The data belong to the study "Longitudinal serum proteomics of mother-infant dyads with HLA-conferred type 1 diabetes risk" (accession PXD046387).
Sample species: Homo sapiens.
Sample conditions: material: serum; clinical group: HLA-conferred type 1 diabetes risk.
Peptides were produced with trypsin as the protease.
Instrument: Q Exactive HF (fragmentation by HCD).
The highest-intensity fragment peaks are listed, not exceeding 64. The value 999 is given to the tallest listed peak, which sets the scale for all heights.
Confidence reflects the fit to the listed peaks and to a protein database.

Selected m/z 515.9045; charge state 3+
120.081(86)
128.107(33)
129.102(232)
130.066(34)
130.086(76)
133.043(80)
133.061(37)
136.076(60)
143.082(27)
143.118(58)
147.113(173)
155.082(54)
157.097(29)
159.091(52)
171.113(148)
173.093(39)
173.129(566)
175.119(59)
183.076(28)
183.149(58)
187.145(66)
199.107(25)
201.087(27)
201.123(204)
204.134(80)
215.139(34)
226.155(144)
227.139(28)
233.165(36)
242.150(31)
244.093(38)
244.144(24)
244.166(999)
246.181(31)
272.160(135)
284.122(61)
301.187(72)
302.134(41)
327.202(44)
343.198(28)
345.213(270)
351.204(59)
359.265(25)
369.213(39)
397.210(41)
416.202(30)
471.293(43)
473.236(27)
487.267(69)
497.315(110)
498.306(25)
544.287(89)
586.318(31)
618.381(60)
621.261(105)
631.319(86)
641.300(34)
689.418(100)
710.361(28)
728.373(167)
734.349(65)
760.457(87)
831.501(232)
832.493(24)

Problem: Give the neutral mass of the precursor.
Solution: Computed: 1544.692 Da. Method: (m/z − 1.00728) × 3.

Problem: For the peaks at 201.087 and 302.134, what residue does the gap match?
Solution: The distance between the peaks is 101.047, which fits the residue mass of threonine (T), 101.048.

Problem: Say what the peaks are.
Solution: y1 +K = 147.113; y2 +G = 204.134; y4 +PW = 487.267; y5 +G = 544.287; y6 +S = 631.319; y7 +P = 728.373; b2 +EA = 201.087; b3 +T = 302.134; y1-H2O = 129.102; y1-NH3 = 130.086; y7-H2O = 710.361; b2-H2O = 183.076; b3-H2O = 284.122; b4-H2O = 397.210; a2 = 173.093; Imm-C(cam) = 133.043; Imm-W = 159.091

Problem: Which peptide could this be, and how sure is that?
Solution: EATLQDC[+57.0215]PSGPWGK (confidence 0.99)